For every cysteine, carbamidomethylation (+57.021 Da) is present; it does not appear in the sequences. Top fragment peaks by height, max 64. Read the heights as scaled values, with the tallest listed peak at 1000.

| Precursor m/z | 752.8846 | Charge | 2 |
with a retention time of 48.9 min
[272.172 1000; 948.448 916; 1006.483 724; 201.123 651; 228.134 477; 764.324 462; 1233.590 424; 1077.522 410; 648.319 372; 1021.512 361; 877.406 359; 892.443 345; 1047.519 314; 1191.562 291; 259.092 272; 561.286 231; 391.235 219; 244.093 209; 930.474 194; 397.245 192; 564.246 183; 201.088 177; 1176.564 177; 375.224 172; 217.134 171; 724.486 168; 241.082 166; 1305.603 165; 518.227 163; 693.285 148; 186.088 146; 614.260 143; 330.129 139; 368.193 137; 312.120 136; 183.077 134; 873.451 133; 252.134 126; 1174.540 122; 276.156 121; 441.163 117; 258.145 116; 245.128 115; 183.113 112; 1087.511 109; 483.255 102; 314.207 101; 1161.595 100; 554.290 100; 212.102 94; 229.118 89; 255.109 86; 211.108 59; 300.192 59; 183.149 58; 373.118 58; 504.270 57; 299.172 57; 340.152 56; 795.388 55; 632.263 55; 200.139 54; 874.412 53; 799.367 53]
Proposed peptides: {"SIINAGGPFSGEVEK": "very high"}
Modifications: none | Formula: C66H105N17O23 | Calculated mass: 1503.7569 Da | Precursor mass error: -1.5 ppm | Matched intensity: 32% | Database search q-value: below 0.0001 | From protein: Glycerol-3-phosphate dehydrogenase (LMXM_28_0240, E9AZI5) | Order taken from the database: S1-I2, E14-K15
Fragment ions:
183.11: b2-H2O
186.09: internal AGG
201.12: b2
212.10: internal GGP
258.15: y2-H2O
276.16: y2
299.17: internal INA
314.21: b3
375.22: y3
504.27: y4
518.23: internal PFSGE
561.29: y5
648.32: y6
795.39: y7
892.44: y8
1006.48: y10
1077.52: y11
1174.54: y12-NH3
1191.56: y12
Probably co-isolated: EAEEVALAEEMER [z=2] - b2 201.09, b3 330.13, y4 564.25, y5 693.29, y6 764.32, y7 877.41, y8 948.45, y9 1047.52, y11 1305.60

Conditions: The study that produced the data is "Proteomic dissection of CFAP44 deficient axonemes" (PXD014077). The sample derives from Leishmania mexicana MHOM/GT/2001/U1103. Conditions of this sample: strain: MHOM/GT/2001/U1103 Cas9 T7; material: flagellar skeletons (axonemes) of promastigotes; genotype: parental (Cas9 T7); extract: detergent- and salt-insoluble flagellar skeleton fraction. Digested with trypsin. The spectra come from Q Exactive, and fragmentation was by HCD.